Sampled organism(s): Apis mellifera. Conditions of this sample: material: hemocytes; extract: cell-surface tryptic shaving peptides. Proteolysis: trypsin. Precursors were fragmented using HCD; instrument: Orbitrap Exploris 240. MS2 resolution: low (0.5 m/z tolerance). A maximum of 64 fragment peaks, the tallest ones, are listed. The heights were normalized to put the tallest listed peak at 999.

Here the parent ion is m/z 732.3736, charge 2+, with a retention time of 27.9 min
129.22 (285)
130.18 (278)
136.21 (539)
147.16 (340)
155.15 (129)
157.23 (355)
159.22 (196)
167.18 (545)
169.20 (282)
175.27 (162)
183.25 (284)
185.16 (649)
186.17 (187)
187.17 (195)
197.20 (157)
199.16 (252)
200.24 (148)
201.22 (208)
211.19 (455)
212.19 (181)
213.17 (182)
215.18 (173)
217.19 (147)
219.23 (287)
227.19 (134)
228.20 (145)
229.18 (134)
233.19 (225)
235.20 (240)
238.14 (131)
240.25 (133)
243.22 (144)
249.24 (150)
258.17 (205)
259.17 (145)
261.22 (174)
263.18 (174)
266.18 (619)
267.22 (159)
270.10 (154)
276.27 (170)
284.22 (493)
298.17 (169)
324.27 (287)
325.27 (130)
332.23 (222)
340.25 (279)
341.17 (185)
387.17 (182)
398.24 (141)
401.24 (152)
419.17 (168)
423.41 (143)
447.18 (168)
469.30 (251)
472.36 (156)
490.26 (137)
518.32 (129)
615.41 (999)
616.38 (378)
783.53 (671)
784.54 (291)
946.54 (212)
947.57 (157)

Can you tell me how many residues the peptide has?
It contains 13 residues.

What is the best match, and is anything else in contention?
PSVYAYPAPLEEK
Confidence in the match: high

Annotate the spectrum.
ion	m/z
y1	147.16
y2	276.27
y5	615.41
y7	783.53
b2	185.16
b3	284.22
b4	447.18
y2-H2O	258.17
b2-H2O	167.18
b3-H2O	266.18
a2	157.23
a5	490.26
b5 or y4	518.32
y8 or b9	946.54
imm(Y)	136.21
y5+i	616.38
y7+i	784.54

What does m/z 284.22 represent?
The m/z 284.22 peak is b3, meaning the first 3 residues (PSV), charge 1+.

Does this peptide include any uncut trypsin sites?
The peptide contains none.

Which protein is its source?
26S proteasome non-ATPase regulatory subunit 1-like (LOC409699, A0A7M6UEA7), residues 238 to 250.

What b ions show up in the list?
b2, b3 and b4.